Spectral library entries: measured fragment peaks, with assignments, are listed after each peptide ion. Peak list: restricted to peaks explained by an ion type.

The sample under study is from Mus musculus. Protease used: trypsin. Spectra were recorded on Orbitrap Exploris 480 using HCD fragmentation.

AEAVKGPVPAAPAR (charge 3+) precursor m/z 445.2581
<peaks>
158.092|11% y1-17
173.092|83% a2
175.119|49% y1
201.087|58% b2
240.134|13% internal PAA
254.152|11% internal GPV
272.124|26% b3
291.673|46% y6^2+
343.208|22% y3
382.246|25% internal VKGP
414.247|39% y4
482.294|12% y10^2+
485.285|69% y5
565.307|61% y6-17
582.338|100% y6
835.485|35% y9
</peaks>
Certainty: confident, 99%